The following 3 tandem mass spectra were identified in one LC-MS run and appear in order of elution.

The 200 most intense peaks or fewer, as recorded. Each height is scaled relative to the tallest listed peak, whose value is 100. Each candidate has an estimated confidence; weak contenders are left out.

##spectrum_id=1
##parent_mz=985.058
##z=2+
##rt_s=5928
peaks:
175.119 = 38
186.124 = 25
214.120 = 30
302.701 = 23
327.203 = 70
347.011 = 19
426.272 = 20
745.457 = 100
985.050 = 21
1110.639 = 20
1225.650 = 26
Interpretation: NVLVIIARDDDLSALSVR (confidence 90%)
What each peak is: 175.119 y1, 186.124 a2, 214.120 b2, 327.203 b3, 426.272 b4, 745.457 y7

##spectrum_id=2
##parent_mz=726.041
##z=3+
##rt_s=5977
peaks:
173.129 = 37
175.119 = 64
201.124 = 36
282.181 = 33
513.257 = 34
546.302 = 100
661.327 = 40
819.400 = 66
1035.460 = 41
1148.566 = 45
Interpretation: VSIATVEQTVISESADGSGVAR (confidence 90%)
What each peak is: 173.129 int(SI-CO), 175.119 y1, 201.124 int(SI), 282.181 b3-H2O, 546.302 y6, 661.327 y7, 819.400 y9, 1035.460 y11, 1148.566 y12

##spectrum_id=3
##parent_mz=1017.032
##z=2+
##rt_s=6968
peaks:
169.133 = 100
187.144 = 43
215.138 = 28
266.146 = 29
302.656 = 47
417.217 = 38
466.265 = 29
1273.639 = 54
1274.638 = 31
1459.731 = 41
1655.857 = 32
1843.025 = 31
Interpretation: TLYPVSVTIDEVVAEAGNR (confidence 90%)
What each peak is: 187.144 a2, 215.138 b2, 417.217 y4, 1273.639 y12, 1274.638 y12 13C, 1459.731 y14, 1655.857 y16

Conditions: The sample was prepared from Microbacterium sp. LEw-1055. Sample conditions: strain: Viu22. The proteins had been digested by trypsin. MS instrument: Q Exactive HF.